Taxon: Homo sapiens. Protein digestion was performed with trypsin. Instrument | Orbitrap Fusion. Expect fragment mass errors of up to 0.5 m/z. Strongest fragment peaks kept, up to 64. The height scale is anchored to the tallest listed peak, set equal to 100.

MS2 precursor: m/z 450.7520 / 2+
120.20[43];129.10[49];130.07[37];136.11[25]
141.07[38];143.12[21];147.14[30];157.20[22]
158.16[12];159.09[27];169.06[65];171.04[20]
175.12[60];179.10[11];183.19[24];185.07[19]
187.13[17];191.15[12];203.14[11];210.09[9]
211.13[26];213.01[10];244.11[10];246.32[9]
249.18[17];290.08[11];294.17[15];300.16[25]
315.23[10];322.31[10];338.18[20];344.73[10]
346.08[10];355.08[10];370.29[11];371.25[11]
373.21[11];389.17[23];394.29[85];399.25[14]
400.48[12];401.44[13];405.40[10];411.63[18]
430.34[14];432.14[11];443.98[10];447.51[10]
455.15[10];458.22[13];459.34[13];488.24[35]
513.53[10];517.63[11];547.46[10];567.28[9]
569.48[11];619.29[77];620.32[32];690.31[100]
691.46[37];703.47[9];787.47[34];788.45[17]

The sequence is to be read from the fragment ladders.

Precursor m/z 450.7520 at 2+ works out to 899.489 Da neutral mass.

y series, reading in from the C-terminus, initial value water plus a proton (19.018):
y1 175.12: +156.10 = R
y2 290.08: +114.96 = D
y3 389.17: +99.09 = V
y4 488.24: +99.07 = V
y5 619.29: +131.05 = M
y6 690.31: +71.02 = A
y7 787.47: +97.16 = P
Last y -> MH+ (whole peptide): 113.03 = L/I

The spectrum is assigned to IPAMVVDR, calculated mass 899.490 Da. Caveat: nothing in these steps tells L from I.

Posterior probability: 99%
Peaks accounted for:
m/z 175.12: y1+
m/z 183.19: a2+
m/z 211.13: b2+
m/z 290.08: y2+
m/z 389.17: y3+
m/z 394.29: y7++
m/z 488.24: y4+
m/z 619.29: y5+
m/z 620.32: y5+ M+1
m/z 690.31: y6+
m/z 691.46: y6+ M+1
m/z 787.47: y7+
m/z 788.45: y7+ M+1